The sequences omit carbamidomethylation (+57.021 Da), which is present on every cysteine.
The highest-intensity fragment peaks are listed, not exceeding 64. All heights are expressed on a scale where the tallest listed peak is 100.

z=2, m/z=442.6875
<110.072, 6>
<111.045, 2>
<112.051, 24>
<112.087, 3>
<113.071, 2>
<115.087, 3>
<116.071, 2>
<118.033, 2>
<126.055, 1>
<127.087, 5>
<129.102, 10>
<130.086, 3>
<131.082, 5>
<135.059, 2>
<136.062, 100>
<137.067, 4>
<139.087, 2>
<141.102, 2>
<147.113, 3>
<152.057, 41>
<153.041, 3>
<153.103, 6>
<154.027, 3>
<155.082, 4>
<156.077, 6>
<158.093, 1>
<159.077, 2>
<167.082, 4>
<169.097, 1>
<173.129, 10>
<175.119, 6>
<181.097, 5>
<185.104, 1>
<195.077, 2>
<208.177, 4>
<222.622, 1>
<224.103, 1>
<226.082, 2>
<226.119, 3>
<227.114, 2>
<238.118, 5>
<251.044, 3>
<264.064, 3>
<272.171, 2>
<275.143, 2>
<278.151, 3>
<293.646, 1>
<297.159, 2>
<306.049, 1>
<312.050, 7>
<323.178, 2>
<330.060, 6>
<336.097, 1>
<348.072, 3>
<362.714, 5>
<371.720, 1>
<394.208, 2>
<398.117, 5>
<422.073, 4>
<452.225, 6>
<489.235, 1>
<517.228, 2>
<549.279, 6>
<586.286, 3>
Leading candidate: GPT[Phospho]PPQAH
Probability correct: 0.60
Other contenders: anything else, 0.40
Neutral mass: 883.360 Da
Fragment ions:
<110.072, 6> = imm H
<111.045, 2> = unassigned
<112.051, 24> = unassigned
<112.087, 3> = unassigned
<113.071, 2> = unassigned
<115.087, 3> = unassigned
<116.071, 2> = unassigned
<118.033, 2> = unassigned
<126.055, 1> = unassigned
<127.087, 5> = a2+
<129.102, 10> = unassigned
<130.086, 3> = unassigned
<131.082, 5> = unassigned
<135.059, 2> = unassigned
<136.062, 100> = unassigned
<137.067, 4> = unassigned
<139.087, 2> = unassigned
<141.102, 2> = unassigned
<147.113, 3> = unassigned
<152.057, 41> = unassigned
<153.041, 3> = unassigned
<153.103, 6> = unassigned
<154.027, 3> = unassigned
<155.082, 4> = b2+
<156.077, 6> = y1+
<158.093, 1> = unassigned
<159.077, 2> = unassigned
<167.082, 4> = unassigned
<169.097, 1> = unassigned
<173.129, 10> = unassigned
<175.119, 6> = unassigned
<181.097, 5> = unassigned
<185.104, 1> = unassigned
<195.077, 2> = unassigned
<208.177, 4> = unassigned
<222.622, 1> = unassigned
<224.103, 1> = unassigned
<226.082, 2> = unassigned
<226.119, 3> = unassigned
<227.114, 2> = y2+
<238.118, 5> = b3-H3PO4+
<251.044, 3> = unassigned
<264.064, 3> = unassigned
<272.171, 2> = unassigned
<275.143, 2> = y5++
<278.151, 3> = unassigned
<293.646, 1> = unassigned
<297.159, 2> = unassigned
<306.049, 1> = unassigned
<312.050, 7> = unassigned
<323.178, 2> = unassigned
<330.060, 6> = unassigned
<336.097, 1> = b3+
<348.072, 3> = unassigned
<362.714, 5> = unassigned
<371.720, 1> = unassigned
<394.208, 2> = unassigned
<398.117, 5> = unassigned
<422.073, 4> = unassigned
<452.225, 6> = y4+
<489.235, 1> = unassigned
<517.228, 2> = unassigned
<549.279, 6> = y5+
<586.286, 3> = unassigned

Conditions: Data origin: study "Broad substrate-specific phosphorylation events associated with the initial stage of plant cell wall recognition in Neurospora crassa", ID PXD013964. Sample origin: Neurospora crassa. Protein cleavage by trypsin. Measured on Q Exactive.